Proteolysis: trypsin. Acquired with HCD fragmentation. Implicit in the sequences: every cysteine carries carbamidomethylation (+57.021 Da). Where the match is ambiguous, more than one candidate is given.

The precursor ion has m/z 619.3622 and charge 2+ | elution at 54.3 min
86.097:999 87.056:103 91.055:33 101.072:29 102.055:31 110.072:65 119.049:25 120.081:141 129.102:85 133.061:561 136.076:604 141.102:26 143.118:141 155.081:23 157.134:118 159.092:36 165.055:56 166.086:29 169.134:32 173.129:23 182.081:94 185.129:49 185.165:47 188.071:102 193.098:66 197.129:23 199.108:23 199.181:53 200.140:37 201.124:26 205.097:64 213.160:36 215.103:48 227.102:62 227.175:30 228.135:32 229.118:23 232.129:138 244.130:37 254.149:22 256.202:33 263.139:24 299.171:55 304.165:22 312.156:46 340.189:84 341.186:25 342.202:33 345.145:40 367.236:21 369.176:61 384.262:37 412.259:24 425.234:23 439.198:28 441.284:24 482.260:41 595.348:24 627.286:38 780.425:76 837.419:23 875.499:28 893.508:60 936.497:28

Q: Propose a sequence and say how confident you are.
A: ALGGIGPVDLLVN - 99%

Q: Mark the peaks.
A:
m/z 86.097: immonium L/I
m/z 87.056: immonium N
m/z 133.061: y1
m/z 155.081: int GP
m/z 157.134: a2
m/z 169.134: int PV-CO
m/z 185.129: b2
m/z 185.165: int LV-CO
m/z 197.129: int PV
m/z 199.181: int LL-CO
m/z 201.124: int DL-CO
m/z 213.160: int LV
m/z 215.103: y2-NH3
m/z 227.175: int LL
m/z 228.135: int LGG
m/z 229.118: int DL
m/z 232.129: y2
m/z 254.149: int GPV
m/z 299.171: b4
m/z 312.156: int PVD
m/z 342.202: int DLL
m/z 367.236: int IGPV
m/z 369.176: int GPVD
m/z 384.262: a5
m/z 412.259: b5
m/z 780.425: b9
m/z 875.499: b10-H2O
m/z 893.508: b10

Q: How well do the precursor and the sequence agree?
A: A theoretical m/z of 619.3612 puts the error at +1.7 ppm.

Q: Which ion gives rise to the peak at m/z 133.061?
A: That's y1 at m/z 133.061, in other words the last residue (N), charge 1+.

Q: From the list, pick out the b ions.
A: b2, b4, b5, b9 and b10.